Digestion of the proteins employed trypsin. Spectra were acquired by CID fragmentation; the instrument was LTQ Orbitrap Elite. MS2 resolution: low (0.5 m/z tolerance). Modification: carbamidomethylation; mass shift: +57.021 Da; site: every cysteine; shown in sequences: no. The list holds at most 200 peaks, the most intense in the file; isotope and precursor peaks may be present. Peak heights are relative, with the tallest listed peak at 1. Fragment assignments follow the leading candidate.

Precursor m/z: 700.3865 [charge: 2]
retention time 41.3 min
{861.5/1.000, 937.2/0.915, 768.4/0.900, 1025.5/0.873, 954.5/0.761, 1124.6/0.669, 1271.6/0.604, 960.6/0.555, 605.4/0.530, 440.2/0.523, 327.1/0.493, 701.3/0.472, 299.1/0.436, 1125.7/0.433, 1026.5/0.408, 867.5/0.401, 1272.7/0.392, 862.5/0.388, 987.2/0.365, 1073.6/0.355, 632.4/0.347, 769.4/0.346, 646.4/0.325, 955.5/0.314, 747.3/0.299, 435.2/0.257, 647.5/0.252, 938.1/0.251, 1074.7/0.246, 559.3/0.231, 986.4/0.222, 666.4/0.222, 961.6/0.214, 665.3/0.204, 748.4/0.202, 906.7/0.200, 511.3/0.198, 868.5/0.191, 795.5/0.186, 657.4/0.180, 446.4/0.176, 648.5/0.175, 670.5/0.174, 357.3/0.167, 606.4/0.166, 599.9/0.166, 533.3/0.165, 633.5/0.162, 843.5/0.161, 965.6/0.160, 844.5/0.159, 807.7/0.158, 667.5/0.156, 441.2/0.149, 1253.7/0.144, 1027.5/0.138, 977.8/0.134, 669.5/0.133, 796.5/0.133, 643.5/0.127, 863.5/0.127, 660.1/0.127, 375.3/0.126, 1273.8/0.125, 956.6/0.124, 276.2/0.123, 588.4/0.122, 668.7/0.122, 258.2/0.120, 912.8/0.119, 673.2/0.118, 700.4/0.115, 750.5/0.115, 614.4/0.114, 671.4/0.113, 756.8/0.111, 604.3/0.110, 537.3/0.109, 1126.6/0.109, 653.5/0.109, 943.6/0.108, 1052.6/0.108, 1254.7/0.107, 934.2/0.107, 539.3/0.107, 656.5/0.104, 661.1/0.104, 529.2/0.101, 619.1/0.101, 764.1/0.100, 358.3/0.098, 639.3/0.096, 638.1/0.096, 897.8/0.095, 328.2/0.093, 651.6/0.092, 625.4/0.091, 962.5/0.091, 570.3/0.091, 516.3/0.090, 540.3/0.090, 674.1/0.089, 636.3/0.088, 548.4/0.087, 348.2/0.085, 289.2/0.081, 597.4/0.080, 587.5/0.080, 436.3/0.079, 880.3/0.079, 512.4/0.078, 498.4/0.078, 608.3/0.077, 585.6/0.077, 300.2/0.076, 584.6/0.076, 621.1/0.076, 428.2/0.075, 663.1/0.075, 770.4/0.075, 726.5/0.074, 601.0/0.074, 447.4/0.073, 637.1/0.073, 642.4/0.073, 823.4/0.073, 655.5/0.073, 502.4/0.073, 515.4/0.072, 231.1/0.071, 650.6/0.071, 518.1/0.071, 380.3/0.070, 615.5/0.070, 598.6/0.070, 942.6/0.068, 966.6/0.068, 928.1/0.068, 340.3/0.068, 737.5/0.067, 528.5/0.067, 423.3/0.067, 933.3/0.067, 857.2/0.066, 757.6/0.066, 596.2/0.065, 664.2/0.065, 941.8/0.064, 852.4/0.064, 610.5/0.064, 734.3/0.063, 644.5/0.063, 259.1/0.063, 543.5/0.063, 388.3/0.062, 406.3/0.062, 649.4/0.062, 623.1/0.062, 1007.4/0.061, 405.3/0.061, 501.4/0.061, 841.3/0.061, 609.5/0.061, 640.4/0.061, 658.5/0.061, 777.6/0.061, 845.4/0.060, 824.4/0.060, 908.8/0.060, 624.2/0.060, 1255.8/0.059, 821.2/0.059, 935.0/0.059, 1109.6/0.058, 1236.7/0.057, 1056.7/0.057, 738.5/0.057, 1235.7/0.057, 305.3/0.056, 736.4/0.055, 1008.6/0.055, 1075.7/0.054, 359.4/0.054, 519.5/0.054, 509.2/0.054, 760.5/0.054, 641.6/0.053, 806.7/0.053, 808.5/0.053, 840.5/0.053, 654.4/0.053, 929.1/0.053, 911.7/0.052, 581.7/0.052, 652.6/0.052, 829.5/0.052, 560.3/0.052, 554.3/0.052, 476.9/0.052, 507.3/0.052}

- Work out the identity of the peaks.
  y4 348.2; y5 435.2; y6 548.4; y7 605.4; y8 768.4; y9 867.5; y10 954.5; y11 1025.5; y12 1124.6; y13 1271.6; b2 276.2; b3 375.3; b4 446.4; b5 533.3; b6 632.4; b7 795.5; b8 852.4; b9 965.6; b10 1052.6; b11 1109.6; b13 1253.7; b2-H2O 258.2; b3-H2O 357.3; b4-H2O 428.2; b5-H2O 515.4; b5-NH3 516.3; b6-H2O 614.4; b13-H2O 1235.7; b13-NH3 1236.7; y5 iso1 436.3; b4 iso1 447.4; y7 iso1 606.4; b6 iso1 633.5; y8 iso1 769.4; y9 iso1 868.5; y10 iso1 955.5; b9 iso1 966.6; y11 iso1 1026.5; y12 iso1 1125.7; y13 iso1 1272.7

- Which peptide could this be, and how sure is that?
  KFVASVYGLSGSGK - 99%